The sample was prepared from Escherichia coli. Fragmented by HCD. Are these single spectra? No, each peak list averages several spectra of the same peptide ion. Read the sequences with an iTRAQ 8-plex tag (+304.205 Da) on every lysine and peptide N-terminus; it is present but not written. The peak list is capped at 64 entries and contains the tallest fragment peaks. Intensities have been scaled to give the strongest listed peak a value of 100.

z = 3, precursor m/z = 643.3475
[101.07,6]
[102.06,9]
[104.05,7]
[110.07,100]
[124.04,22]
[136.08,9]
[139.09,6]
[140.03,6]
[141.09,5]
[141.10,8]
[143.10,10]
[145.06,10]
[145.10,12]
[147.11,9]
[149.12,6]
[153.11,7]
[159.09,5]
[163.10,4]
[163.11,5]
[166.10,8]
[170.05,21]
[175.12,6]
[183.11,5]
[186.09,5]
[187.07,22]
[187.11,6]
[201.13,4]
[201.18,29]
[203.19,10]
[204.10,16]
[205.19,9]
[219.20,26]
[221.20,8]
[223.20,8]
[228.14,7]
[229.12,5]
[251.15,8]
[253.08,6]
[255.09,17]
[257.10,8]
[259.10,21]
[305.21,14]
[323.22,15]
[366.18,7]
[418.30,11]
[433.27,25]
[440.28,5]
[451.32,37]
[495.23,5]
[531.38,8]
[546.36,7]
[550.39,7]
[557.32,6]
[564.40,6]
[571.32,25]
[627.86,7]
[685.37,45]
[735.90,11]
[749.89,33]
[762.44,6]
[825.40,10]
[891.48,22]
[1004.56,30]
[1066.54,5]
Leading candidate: QISEELHLDEILNA - firm, 99%
Modifications: only the fixed ones; Chemical formula: C77[13C]7H138N21[15N]O29; Calculated mass: 1927.0205 Da; Share of listed intensity explained: 45%; From protein: Flavodoxin 1 (fldA, P61949); Position in protein: 163-176; Taxon: Escherichia coli; Order not shown by the fragments: S3-E4, N13-A14
Assigned peaks: 110.07 (imm. H), 685.37 (b9++), 749.89 (b10++), 1004.56 (b6), 571.32 (b7++), 433.27 (b1), 187.07 (y2-NH3), 891.48 (b5), 204.10 (y2), 305.21 (intact tag), 102.06 (imm. E), 627.86 (b8++), 546.36 (b2), 366.18 (int(HLD)), 101.07 (imm. Q), 762.44 (b4), 495.23 (int(HLDE)), 186.09 (y2-H2O)